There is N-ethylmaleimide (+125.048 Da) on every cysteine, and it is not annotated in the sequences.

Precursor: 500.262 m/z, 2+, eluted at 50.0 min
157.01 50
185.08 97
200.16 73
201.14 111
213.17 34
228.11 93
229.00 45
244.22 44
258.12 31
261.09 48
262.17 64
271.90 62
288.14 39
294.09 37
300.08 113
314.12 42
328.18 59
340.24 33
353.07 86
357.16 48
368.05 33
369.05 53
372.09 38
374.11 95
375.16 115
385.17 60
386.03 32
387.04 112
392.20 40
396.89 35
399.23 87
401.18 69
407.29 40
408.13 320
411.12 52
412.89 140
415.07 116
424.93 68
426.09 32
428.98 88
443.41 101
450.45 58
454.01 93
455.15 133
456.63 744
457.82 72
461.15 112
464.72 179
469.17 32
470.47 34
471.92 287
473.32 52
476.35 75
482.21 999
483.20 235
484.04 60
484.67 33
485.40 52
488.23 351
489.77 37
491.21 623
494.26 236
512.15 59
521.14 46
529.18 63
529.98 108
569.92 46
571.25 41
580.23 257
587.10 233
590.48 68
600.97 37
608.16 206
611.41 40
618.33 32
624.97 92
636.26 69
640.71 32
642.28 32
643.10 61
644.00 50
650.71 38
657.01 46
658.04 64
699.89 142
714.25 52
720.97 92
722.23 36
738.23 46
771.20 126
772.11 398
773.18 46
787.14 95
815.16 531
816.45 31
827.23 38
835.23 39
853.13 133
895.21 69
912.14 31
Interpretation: SPCVLLDK, probability 99%
Modified residues: only the fixed ones
Calculated mass: 998.5107 Da
Share of listed intensity explained: 32%
Bonds covered: 7 of 7
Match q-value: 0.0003
Observed mass: 998.509 Da
Stretches of unproven order: none
Explained peaks:
185.08  b2
375.16  y3
408.13  y6++
412.89  b3
456.63  y7++
488.23  y4
491.21  parent-H2O++
587.10  y5
624.97  b5
738.23  b6
815.16  y6
835.23  b7-H2O
853.13  b7
895.21  y7-NH3

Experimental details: The sample was digested using trypsin. Fragmentation by CID; spectra measured on Orbitrap Fusion Lumos. The fragment scans are low resolution (about ±0.5 m/z).